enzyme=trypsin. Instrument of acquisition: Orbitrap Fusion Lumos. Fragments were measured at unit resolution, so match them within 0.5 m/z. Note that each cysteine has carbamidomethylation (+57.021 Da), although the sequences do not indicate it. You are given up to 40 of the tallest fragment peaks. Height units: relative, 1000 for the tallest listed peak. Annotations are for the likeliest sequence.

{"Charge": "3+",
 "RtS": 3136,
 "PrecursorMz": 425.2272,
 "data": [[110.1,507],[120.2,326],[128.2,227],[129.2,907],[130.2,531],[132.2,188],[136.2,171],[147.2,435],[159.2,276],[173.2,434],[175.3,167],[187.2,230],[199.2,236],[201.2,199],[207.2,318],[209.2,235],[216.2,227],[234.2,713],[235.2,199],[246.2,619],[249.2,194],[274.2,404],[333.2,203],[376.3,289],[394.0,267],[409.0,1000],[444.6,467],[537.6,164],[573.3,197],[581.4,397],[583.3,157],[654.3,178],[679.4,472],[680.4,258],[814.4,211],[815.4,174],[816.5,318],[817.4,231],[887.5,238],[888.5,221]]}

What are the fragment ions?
[(110.1, "immonium H"), (120.2, "immonium F"), (129.2, "y(1)-H2O"), (147.2, "y(1)"), (159.2, "immonium W"), (173.2, "a(2)"), (201.2, "b(2)"), (216.2, "y(2)-H2O"), (234.2, "y(2)"), (409.0, "y(7)++"), (444.6, "y(8)++"), (537.6, "y(9)++"), (679.4, "y(6)"), (680.4, "y(6) isotope"), (816.5, "y(7)"), (887.5, "y(8)")]

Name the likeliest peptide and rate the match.
ISWAHGQFISK [0.99]